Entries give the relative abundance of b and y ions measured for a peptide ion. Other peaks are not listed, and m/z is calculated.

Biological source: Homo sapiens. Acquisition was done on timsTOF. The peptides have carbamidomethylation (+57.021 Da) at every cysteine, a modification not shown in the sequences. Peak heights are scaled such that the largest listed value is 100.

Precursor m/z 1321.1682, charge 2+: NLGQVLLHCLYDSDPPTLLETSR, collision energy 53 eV
413.214 = 52 <b4+>
875.510 = 87 <b8+>
1013.563 = 32 <y9+>
1330.649 = 100 <y12+>
1628.774 = 20 <b14+>

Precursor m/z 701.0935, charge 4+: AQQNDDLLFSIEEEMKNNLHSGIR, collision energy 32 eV
432.257 = 54 <y4+>
455.746 = 59 <y8++>
557.231 = 22 <b5+>
569.315 = 55 <y5+>
585.314 = 43 <y10++>
649.835 = 72 <y11++>
672.258 = 32 <b6+>
682.399 = 83 <y6+>
714.357 = 49 <y12++>
778.878 = 79 <y13++>
785.342 = 18 <b7+>
878.936 = 61 <y15++>
898.427 = 73 <b8+>
952.470 = 100 <y16++>
1009.012 = 76 <y17++>
1045.495 = 33 <b9+>
1065.554 = 41 <y18++>
1123.068 = 80 <y19++>

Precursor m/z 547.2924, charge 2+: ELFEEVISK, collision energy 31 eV
234.145 = 39 <y2+>
243.134 = 36 <b2+>
347.229 = 26 <y3+>
446.297 = 51 <y4+>
575.340 = 22 <y5+>
648.288 = 27 <b5+>
704.383 = 100 <y6+>
851.451 = 92 <y7+>

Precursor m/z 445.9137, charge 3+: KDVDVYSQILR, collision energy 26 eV
244.129 = 57 <b2+>
288.203 = 77 <y2+>
343.198 = 63 <b3+>
360.682 = 69 <b6++>
401.287 = 100 <y3+>
404.198 = 35 <b7++>
458.225 = 65 <b4+>
529.346 = 88 <y4+>
557.293 = 71 <b5+>
604.320 = 41 <y10++>
616.378 = 94 <y5+>
720.356 = 42 <b6+>
779.441 = 58 <y6+>
807.388 = 32 <b7+>
1048.531 = 43 <b9+>

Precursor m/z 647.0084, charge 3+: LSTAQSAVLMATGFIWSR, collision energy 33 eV
262.151 = 40 <y2+>
433.730 = 100 <y7++>
448.230 = 69 <y3+>
501.267 = 18 <b5+>
561.314 = 45 <y4+>
588.299 = 39 <b6+>
659.336 = 41 <b7+>
708.383 = 33 <y5+>
758.404 = 98 <b8+>
765.404 = 56 <y6+>
866.452 = 44 <y7+>
871.488 = 40 <b9+>
937.489 = 30 <y8+>
1068.530 = 52 <y9+>
1181.614 = 50 <y10+>